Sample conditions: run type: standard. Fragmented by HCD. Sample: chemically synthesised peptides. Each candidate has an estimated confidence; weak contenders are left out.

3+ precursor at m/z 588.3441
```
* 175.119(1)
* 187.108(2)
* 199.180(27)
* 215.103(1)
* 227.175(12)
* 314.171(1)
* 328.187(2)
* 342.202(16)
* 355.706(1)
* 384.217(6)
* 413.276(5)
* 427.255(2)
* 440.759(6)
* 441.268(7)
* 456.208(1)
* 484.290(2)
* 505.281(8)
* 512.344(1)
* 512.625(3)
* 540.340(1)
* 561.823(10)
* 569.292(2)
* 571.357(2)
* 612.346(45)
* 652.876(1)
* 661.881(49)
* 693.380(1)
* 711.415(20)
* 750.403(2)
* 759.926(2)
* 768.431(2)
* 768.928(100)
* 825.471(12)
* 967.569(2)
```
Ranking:
#1 LLDVVTLELGPGGPRAR | almost certain, 99%
Molecular formula: C78H135N23O23
Monoisotopic mass: 1762.0101 Da
Share of listed intensity explained: 96%
Bond coverage: 11 of 16
Stretches of unproven order: P11-A16
Peak annotations: 768.928 y15++, 661.881 y13++, 612.346 y12++, 199.180 a2, 711.415 y14++, 342.202 b3, 825.471 y16++, 227.175 b2, 561.823 y11++, 505.281 y10++, 441.268 b4, 440.759 y9++, 384.217 y8++, 413.276 a4, 427.255 internal LDVV, 759.926 y15-H2O++, 328.187 internal LDV, 187.108 internal DV-CO, 750.403 y8-NH3, 355.706 y7++, 314.171 internal DVV, 540.340 b5, 215.103 internal DV, 652.876 y13-H2O++, 512.344 a5, 175.119 y1, 693.380 y7-NH3